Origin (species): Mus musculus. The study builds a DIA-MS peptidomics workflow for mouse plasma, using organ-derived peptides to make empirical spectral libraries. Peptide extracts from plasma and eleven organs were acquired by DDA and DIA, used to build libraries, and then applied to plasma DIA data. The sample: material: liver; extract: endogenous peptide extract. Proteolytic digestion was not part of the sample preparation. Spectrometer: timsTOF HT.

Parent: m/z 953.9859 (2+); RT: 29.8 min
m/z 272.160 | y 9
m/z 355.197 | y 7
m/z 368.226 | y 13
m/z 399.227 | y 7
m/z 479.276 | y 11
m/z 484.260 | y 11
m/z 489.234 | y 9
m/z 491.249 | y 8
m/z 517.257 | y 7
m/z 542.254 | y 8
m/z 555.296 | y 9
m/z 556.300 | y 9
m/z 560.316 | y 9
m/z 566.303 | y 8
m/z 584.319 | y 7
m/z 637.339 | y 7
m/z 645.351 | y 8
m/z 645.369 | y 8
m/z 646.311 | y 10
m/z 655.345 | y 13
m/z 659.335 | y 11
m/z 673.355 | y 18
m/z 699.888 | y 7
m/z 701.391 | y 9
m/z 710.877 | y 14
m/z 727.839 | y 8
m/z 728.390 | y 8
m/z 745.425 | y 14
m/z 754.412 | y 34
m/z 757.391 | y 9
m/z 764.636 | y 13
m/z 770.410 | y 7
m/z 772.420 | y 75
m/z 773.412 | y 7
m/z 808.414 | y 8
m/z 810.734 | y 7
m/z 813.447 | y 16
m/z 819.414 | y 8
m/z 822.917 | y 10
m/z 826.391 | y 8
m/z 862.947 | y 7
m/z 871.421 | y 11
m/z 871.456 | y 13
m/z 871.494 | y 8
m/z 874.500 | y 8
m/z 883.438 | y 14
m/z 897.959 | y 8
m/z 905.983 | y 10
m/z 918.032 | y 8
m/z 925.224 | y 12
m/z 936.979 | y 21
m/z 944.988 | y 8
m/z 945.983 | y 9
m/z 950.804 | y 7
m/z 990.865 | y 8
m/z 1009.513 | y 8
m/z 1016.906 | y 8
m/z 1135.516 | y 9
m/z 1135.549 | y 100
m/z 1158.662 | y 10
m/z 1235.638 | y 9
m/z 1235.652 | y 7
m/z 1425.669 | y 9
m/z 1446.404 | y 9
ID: LSAAATSAVPAPNHQPEVF
P(correct): 0.90
PTMs: none
Chemical formula: C85H131N23O27
Precursor error: -0.6 ppm
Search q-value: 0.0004
Source protein: Aldehyde dehydrogenase, mitochondrial (Aldh2, P47738)
Location: 19-37
Species: Mus musculus
Fragment ions: 272.160 [b3]; 355.197 [int SAVP]; 491.249 [y4]; 655.345 [b8-H2O]; 673.355 [b8]; 754.412 [b9-H2O]; 757.391 [b16^2+]; 772.420 [b9]; 862.947 [b18-NH3^2+]; 871.456 [b18^2+]; 944.988 [p-H2O^2+]; 1135.549 [y10]